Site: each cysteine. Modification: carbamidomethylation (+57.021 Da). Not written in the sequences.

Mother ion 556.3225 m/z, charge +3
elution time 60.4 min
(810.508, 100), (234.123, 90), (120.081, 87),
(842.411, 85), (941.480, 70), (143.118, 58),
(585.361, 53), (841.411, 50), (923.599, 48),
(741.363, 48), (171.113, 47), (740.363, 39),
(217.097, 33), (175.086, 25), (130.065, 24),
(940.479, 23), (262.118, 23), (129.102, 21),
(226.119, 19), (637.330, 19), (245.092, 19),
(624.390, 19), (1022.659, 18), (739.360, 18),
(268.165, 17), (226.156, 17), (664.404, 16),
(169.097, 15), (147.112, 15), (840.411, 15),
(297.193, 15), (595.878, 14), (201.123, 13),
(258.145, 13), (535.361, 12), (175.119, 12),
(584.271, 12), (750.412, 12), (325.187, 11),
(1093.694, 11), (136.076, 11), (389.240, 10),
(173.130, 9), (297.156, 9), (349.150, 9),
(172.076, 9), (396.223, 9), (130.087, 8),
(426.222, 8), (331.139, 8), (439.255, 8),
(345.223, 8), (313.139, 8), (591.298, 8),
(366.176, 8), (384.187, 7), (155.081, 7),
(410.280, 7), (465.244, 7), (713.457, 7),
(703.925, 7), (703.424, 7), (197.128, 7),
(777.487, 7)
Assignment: NFSAGPAVLPKPVLEK [99%]
Modified residues: none
Molecular formula: C78H127N19O21
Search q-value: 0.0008
Protein match: Phosphoserine aminotransferase (serC, Q8DSV3)
Location: 5-20
Specificity: one end was not made by the enzyme
Order taken from the database: N1-F2, P12-V13, L14-E15
Ions assigned: 120.081 (F immonium); 129.102 (y1-H2O); 130.087 (y1-NH3); 147.112 (y1); 226.119 (int(AGP)); 234.123 (a2); 245.092 (b2-NH3); 258.145 (y2-H2O); 262.118 (b2); 268.165 (int(PAV)); 297.156 (int(AGPA)); 325.187 (int(GPAV)); 331.139 (b3-H2O); 349.150 (b3); 389.240 (y3); 439.255 (int(PVLE)); 535.361 (int(PKPVL)); 585.361 (y5); 595.878 (y11++); 624.390 (y12++); 664.404 (int(PKPVLE)); 703.424 (y14++); 703.925 (y14++ isotope); 713.457 (y6); 810.508 (y7); 923.599 (y8); 1022.659 (y9); 1093.694 (y10)

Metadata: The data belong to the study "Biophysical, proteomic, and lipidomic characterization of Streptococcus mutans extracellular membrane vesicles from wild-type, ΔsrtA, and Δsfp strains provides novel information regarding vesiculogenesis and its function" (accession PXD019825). Organism(s): Streptococcus mutans serotype C. Conditions of this sample: material: cytoplasmic membrane; medium: Terleckyj defined medium; genotype: wild type. The proteins underwent trypsin digestion. MS/MS acquired on Q Exactive HF.